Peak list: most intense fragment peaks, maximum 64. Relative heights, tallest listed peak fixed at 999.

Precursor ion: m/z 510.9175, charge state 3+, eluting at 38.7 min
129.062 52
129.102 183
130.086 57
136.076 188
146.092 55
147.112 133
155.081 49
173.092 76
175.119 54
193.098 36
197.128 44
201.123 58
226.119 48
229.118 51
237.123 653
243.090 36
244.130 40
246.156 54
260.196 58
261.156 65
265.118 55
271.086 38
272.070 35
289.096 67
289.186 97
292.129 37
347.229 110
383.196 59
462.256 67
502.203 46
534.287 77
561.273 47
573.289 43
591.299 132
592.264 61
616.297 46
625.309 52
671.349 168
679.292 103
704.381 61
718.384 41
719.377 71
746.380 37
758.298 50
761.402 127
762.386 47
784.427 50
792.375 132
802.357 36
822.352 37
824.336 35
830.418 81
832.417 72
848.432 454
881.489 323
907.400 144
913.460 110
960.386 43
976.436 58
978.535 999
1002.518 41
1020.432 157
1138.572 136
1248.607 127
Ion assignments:
y1	147.112
y2	261.156
y5	534.287
y6	671.349
y7	784.427
y8	881.489
y9	978.535
y10	1138.572
b2	265.118
y1-18	129.102
y1-17	130.086
y2-17	244.130
y10-17^2	561.273
y11-18	1248.607
y11-17^2	625.309
a2	237.123
internal-QC(+57.02)	289.096
internal-YQ	292.129
Y immonium	136.076
Likeliest peptide: TYQC(+57.02)PPLHSSVNK
Probability correct: 0.99
Chemical formula: C66H103N19O21S
Calculated mass: 1529.7297 Da
Matched intensity: 51%
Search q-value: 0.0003
From protein: Spermatogenesis-associated protein 17 (g.13905, A0A1B6F9Y0)
Location: 293-305

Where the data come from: Sample conditions: organism: Cuerna striata; material: spermatostyles (pooled from several males); extract: SDS-PAGE gel slice, in-gel tryptic digest; fraction: gel slice 4. The protein sample was treated with trypsin for digestion. Mass spectrometer used: Orbitrap Fusion Lumos.